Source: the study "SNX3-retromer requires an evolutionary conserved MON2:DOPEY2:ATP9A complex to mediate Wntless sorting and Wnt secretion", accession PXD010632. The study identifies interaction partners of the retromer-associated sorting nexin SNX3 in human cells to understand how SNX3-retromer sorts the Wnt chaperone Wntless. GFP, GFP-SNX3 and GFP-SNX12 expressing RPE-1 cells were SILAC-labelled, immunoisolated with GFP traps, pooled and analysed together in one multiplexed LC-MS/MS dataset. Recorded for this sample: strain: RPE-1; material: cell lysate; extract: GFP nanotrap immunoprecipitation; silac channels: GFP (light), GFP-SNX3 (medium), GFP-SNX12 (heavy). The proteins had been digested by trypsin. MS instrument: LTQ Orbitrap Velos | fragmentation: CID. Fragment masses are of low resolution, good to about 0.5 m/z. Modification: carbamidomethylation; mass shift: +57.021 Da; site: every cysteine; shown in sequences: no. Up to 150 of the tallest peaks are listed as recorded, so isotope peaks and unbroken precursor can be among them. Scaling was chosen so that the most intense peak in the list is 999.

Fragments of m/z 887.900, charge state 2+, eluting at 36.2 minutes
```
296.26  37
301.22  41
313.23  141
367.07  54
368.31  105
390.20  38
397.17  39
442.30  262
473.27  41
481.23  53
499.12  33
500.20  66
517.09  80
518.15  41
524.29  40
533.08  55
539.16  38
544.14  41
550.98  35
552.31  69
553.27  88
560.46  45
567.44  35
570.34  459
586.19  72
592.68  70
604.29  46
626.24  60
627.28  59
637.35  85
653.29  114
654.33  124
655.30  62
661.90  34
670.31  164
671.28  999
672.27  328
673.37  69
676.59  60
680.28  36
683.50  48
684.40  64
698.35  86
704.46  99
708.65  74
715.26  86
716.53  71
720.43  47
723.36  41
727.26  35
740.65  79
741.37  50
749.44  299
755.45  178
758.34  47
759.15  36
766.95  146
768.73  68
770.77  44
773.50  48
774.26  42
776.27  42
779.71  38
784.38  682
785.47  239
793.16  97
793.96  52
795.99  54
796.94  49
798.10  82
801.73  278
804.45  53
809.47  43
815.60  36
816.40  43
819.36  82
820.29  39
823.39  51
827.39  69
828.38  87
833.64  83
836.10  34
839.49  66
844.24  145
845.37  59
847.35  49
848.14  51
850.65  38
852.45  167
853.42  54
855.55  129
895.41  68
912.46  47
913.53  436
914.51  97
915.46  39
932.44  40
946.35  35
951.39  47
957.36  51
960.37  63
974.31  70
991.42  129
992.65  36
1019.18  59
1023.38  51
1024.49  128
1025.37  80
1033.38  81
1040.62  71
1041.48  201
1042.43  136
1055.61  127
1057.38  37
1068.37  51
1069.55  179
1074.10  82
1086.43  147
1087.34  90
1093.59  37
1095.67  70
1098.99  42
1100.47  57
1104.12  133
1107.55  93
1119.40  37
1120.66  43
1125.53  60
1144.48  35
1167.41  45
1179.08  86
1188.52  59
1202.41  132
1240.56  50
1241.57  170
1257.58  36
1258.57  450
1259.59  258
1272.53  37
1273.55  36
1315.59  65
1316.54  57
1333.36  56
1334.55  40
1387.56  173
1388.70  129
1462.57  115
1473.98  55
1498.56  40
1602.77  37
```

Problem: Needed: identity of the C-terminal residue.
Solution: R, arginine.

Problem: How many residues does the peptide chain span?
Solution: Peptide length = 15 residues.

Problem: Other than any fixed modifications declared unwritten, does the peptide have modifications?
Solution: Yes, the peptide bears a heavy SILAC label on R15.

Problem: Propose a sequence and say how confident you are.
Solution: TASQEGCQELTQEQR(+10), high, 99%

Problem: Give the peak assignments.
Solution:
313.23 y2
442.30 y3
499.12 b5-H2O
500.20 b5-NH3
553.27 y4-NH3
570.34 y4
653.29 y5-H2O
654.33 y5-NH3
655.30 y5-NH3 iso1
671.28 y5
672.27 y5 iso1
749.44 y12-H2O(2+)
784.38 y6
785.47 y6 iso1
828.38 y14-H2O(2+)
844.24 b8-H2O
895.41 y7-H2O
913.53 y7
914.51 y7 iso1
974.31 b9-NH3
991.42 b9
1024.49 y8-NH3
1025.37 y8-NH3 iso1
1041.48 y8
1042.43 y8 iso1
1086.43 b10-H2O
1087.34 b10-H2O iso1
1188.52 b11-NH3
1240.56 y10-H2O
1241.57 y10-NH3
1258.57 y10
1259.59 y10 iso1
1315.59 b12-H2O
1387.56 y11
1388.70 y11 iso1
1462.57 b13
1602.77 y13

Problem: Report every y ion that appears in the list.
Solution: y2, y3, y4, y5, y6, y7, y8, y10, y11 and y13.

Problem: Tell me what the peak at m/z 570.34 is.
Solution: It is y4 at m/z 570.34: the last 4 residues (QEQR), charge 1+.